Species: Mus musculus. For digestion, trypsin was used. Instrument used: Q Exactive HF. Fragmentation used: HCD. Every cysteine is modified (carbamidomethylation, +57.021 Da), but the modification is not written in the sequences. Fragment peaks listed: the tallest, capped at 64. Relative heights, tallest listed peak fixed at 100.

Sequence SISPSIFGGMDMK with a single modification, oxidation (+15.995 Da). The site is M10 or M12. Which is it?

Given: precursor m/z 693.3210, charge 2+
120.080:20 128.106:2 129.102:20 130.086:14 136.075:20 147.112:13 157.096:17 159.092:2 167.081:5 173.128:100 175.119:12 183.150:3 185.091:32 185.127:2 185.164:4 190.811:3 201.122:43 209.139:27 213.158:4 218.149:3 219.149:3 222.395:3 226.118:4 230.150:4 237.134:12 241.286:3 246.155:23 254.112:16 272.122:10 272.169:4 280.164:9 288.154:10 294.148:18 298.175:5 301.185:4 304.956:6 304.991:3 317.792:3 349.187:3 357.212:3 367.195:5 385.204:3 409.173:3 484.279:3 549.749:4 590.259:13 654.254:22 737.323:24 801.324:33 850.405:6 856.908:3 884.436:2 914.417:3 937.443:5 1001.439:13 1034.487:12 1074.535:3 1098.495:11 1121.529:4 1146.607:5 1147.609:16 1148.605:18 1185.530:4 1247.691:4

Evidence: y2 at 294.148 and y3 at 409.173. Fits M12. Does not fit M10. SISPSIFGGMDM(+15.99)K, modified at M12.

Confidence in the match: 99%
Matched peaks: y1 (147.11); y2 (294.15); y3 (409.17); y6 (654.25); y7 (801.32); y8 (914.42); y9 (1001.44); y10 (1098.50); y10^2+ (549.75); y11 (1185.53); b2 (201.12); b3 (288.15); b4 (385.20); y1-H2O (129.10); y1-NH3 (130.09); y2-CH4SO (230.15); y6-CH4SO (590.26); y7-CH4SO (737.32); y8-CH4SO (850.41); y9-CH4SO (937.44); y10-CH4SO (1034.49); y11-CH4SO (1121.53); b4-H2O (367.20); a2 (173.13); a4 (357.21); int SP-CO (157.10); int SP-H2O (167.08); int SP (185.09); int SPS-H2O (254.11); int SPS (272.12); int ISP-H2O (280.16); int ISP (298.18); imm. F (120.08)